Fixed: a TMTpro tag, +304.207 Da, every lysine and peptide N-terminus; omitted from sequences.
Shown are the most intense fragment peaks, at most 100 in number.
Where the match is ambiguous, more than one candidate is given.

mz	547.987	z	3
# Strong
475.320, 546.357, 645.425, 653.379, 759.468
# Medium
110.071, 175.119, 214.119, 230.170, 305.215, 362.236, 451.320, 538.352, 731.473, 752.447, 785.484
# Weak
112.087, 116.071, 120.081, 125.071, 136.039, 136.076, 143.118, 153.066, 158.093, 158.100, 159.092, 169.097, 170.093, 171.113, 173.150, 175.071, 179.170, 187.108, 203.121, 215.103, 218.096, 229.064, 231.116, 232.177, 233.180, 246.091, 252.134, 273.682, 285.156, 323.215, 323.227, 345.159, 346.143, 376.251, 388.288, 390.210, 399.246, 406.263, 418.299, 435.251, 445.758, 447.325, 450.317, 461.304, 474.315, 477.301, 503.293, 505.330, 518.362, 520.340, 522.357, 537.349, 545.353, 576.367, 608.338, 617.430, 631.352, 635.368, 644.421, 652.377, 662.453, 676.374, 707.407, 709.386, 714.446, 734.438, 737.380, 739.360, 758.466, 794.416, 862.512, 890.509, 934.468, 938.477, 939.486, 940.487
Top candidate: GLAVNMVDSK (very high)
Modifications: only the fixed ones | Molecular formula: C59[13C]14H126N14[15N]4O21S | Measured neutral mass: 1640.939 Da
Explained peaks: int(AV-CO) (143.12); int(AV) (171.11); int(VD-CO) (187.11); int(MV-CO) (203.12); int(VN) (214.12); int(VD) (215.10); int(NM-CO) (218.10); int(MV) (231.12); int(NM) (246.09); int(AVN) (285.16); tag ion (305.22); int(VNM) (345.16); int(MVD) (346.14); b1 (362.24); a2 (447.33); y1 (451.32); b2 (475.32); a3 (518.36); y2-H2O (520.34); y2 (538.35); b3 (546.36); a4 (617.43); y3-H2O (635.37); b4 (645.43); y3 (653.38); a5 (731.47); y4-H2O (734.44); y4 (752.45); b5 (759.47); a6 (862.51); b6 (890.51)

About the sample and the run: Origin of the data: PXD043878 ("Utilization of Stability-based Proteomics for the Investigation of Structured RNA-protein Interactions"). Taxon: Homo sapiens. Conditions of this sample: strain: LNCaP; material: nuclear lysate. Protease: trypsin. Setup: Orbitrap Exploris 480, HCD.